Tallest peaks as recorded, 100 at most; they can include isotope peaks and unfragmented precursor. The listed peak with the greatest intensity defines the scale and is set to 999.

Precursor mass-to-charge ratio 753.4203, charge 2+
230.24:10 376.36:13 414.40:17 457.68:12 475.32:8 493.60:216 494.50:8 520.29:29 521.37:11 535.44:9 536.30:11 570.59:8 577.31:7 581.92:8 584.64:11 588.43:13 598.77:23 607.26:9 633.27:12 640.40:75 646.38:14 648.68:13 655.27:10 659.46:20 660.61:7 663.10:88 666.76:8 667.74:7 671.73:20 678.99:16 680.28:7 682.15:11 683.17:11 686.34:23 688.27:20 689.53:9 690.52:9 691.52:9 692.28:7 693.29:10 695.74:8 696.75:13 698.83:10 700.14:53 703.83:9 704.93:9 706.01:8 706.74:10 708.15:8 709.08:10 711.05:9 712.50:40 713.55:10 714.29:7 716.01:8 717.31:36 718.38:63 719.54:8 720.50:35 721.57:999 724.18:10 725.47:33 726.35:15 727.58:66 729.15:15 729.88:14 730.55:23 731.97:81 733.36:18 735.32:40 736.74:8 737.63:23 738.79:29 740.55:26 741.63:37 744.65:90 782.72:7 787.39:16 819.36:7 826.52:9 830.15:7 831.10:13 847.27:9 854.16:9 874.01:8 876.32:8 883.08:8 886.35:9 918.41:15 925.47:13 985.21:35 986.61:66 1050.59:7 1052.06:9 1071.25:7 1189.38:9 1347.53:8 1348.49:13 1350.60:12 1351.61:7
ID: (+229.16)-SASLAQVNAM(+15.99)LR (0.90)
Mods: a TMT 6/10/11-plex tag on the N-terminus and oxidation on M10 | Chemical formula: C60[13C]4H113N18[15N]O20S | Theoretical neutral mass: 1504.8235 Da | Bonds covered: 1 of 11 | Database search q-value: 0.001 | Species: Homo sapiens | Precursor neutral mass: 1504.826 Da
Fragment matches:
mz,ion
659.46,b5
660.61,b5 M+1
744.65,prec-H2O²⁺

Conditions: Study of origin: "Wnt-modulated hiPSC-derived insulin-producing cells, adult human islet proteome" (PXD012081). organism=Homo sapiens. Recorded for this sample: run type: fraction series; material: hiPSC-derived pancreatic endocrine cells and adult pancreatic islets (mixed in TMT pool); extract: basic pH reversed-phase peptide fraction. Digestion of the proteins employed trypsin. Mass spectrometer Orbitrap Fusion, fragmentation CID. Fragments were measured at unit resolution, so match them within 0.5 m/z.